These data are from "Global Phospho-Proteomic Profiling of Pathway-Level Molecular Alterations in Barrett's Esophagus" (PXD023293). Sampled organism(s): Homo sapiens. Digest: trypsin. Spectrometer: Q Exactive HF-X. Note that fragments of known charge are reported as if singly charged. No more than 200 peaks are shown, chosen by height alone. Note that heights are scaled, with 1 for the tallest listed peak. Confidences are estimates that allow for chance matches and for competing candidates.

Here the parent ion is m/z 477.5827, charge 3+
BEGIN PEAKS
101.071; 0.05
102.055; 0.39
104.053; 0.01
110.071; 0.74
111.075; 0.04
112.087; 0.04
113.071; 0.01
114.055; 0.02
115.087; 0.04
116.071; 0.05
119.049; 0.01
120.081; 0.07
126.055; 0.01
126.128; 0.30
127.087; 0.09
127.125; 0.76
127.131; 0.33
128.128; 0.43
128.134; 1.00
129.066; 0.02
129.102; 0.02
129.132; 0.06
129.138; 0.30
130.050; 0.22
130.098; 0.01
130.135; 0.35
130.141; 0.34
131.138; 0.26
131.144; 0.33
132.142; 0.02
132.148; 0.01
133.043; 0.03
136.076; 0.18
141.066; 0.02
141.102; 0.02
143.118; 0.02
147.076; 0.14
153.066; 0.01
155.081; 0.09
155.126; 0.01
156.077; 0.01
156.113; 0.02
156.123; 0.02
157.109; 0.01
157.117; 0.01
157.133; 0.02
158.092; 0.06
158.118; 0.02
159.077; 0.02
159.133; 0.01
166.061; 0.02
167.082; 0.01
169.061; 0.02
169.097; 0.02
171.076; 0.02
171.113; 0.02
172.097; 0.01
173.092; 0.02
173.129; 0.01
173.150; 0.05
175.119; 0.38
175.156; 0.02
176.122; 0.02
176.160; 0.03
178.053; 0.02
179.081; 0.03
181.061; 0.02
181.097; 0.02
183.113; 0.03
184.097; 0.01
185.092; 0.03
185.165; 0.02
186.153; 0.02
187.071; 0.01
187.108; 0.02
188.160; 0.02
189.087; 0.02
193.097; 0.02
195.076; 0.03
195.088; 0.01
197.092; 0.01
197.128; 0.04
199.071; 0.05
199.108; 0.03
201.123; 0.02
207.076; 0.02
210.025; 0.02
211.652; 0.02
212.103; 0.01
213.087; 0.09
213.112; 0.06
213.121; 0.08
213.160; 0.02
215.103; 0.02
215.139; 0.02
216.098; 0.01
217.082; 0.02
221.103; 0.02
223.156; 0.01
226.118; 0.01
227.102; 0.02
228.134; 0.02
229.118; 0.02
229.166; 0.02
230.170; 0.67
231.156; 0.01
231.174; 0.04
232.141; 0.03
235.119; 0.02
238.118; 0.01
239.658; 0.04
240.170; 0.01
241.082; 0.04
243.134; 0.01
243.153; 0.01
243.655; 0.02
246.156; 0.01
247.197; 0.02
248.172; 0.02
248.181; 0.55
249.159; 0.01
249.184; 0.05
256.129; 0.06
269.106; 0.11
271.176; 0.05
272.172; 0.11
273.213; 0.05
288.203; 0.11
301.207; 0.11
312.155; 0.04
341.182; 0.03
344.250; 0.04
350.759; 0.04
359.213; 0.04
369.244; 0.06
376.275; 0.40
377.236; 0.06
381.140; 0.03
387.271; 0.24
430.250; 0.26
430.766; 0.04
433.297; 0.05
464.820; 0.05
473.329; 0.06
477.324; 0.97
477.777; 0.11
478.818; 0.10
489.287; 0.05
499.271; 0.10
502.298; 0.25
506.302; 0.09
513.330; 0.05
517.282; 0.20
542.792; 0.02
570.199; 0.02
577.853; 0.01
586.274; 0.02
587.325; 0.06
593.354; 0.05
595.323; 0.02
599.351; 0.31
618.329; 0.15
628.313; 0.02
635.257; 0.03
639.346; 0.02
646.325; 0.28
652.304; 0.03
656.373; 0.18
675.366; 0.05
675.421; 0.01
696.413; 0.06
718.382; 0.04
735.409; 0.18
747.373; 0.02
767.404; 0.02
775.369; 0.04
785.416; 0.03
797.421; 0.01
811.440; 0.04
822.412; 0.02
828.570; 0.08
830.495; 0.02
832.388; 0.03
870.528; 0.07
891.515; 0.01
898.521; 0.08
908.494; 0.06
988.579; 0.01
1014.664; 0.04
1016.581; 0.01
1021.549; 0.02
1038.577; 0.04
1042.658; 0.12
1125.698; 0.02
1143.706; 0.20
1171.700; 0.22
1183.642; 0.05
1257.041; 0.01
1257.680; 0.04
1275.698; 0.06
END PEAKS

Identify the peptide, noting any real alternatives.
* (tmt)-AESEEGPDVLR, probability 99%

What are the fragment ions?
175.119 = y1+; 288.203 = y2+; 387.271 = y3+; 502.298 = y4+; 599.351 = y5+; 656.373 = y6+; 785.416 = y7+; 301.207 = b1+; 430.250 = b2+; 517.282 = b3+; 646.325 = b4+; 775.369 = b5+; 832.388 = b6+; 157.109 = y1-H2O+; 158.092 = y1-NH3+; 271.176 = y2-NH3+; 639.346 = y6-NH3+; 767.404 = y7-H2O+; 499.271 = b3-H2O+; 628.313 = b4-H2O+; 273.213 = a1+; 489.287 = a3+; 618.329 = a4+; 747.373 = a5+; 312.155 = int PDV; 102.055 = imm E; 112.087 = imm R-NH3; 230.170 = tag ion; 126.128 = tag reporter; 127.125 = tag reporter; 127.131 = tag reporter; 128.128 = tag reporter; 128.134 = tag reporter; 129.132 = tag reporter; 129.138 = tag reporter; 130.135 = tag reporter; 130.141 = tag reporter; 131.138 = tag reporter; 131.144 = tag reporter; 132.142 = tag reporter 13C; 132.148 = tag reporter 13C; 176.122 = y1+ 13C; 231.174 = tag ion 13C